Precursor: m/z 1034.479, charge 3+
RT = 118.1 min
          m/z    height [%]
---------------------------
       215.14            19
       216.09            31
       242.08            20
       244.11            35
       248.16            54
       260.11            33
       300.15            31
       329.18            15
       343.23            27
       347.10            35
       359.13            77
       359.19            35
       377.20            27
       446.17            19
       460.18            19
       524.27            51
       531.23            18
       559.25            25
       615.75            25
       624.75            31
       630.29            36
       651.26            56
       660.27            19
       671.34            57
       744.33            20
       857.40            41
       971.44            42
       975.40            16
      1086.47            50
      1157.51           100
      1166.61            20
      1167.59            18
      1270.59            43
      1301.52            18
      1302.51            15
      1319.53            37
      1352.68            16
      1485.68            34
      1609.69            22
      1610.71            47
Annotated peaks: {"248.16": "y2 +TK", "377.20": "y3 +E", "524.27": "y4 +F", "671.34": "y5 +F", "857.40": "y7 +GE", "971.44": "y8 +N", "1086.47": "y9 +D", "1157.51": "y10 +A", "1270.59": "y11 +I", "1485.68": "y13 +SQ", "260.11": "b2 +VC[Carbamidomethyl]", "446.17": "b4 +AD", "559.25": "b5 +L", "630.29": "b6 +A", "744.33": "b7 +N", "975.40": "b9 +C[Carbamidomethyl]A", "1319.53": "b13", "359.19": "y3-18", "1301.52": "b13-18", "1302.51": "b13-17", "300.15": "internal ADL", "329.18": "internal LSQ", "347.10": "internal C[Carbamidomethyl]AD", "460.18": "internal C[Carbamidomethyl]ADL"}
Top hit: VC[Carbamidomethyl]ADLANC[Carbamidomethyl]AGDTAIALSQIADNGEFFETK 99%
Chemical formula: C131H205N35O48S2 | Theoretical neutral mass: 3100.4118 Da | Bonds covered: 17 of 28 | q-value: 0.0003 | Residues whose order the peaks leave open: V1-C2, A3-D4, C8-A9, G10-A13, I14-L16, S17-Q18, G23-E24, T28-K29

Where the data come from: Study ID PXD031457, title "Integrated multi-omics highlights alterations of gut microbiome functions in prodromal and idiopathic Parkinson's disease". Protein digestion was performed with trypsin. Spectra were acquired on Q Exactive HF.